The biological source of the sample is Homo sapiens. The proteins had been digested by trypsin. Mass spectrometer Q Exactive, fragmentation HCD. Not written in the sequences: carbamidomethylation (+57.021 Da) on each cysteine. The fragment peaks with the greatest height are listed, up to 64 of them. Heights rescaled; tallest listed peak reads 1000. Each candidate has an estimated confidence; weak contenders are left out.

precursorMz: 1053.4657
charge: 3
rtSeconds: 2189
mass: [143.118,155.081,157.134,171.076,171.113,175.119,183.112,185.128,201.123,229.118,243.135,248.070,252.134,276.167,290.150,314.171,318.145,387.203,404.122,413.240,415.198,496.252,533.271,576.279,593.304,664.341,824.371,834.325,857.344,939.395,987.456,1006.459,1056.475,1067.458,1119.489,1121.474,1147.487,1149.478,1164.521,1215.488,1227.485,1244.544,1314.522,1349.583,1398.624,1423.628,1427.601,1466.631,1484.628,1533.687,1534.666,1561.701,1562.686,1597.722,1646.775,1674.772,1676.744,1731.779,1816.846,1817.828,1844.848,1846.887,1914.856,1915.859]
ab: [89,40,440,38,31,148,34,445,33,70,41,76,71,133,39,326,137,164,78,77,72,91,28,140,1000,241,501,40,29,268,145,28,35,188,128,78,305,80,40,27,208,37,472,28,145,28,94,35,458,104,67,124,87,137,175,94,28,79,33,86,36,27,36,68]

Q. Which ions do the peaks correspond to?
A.
- 175.12: y1
- 276.17: y2
- 496.25: y4
- 593.30: y5
- 664.34: y6
- 824.37: y7
- 939.40: y8
- 1067.46: y9
- 1227.49: y10
- 1314.52: y11
- 1427.60: y12
- 1484.63: y13
- 1597.72: y14
- 1914.86: y17
- 1006.46: y18(2+)
- 1164.52: y20(2+)
- 185.13: b2
- 314.17: b3
- 413.24: b4
- 987.46: b8
- 1147.49: b9
- 1244.54: b10
- 1398.62: b12
- 1674.77: b14
- 1731.78: b15
- 1844.85: b16
- 576.28: y5-NH3
- 1466.63: y13-H2O
- 157.13: a2
- 1119.49: a9
- 1646.78: a14
- 143.12: IG-CO internal
- 155.08: PG internal
- 171.11: IG internal
- 183.11: LS-H2O internal
- 201.12: LS internal
- 229.12: EV internal
- 243.14: LE internal
- 248.07: SC internal
- 252.13: PPG internal
- 318.15: PGY internal
- 404.12: CQD internal
- 415.20: PPGY internal
- 1915.86: y17+i

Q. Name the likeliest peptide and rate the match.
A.
#1 ALEVEECRCPPGYIGLSCQDCAPGYTR - 0.99

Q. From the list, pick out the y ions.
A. y1, y2, y4, y5, y6, y7, y8, y9, y10, y11, y12, y13, y14, y17, y18 and y20.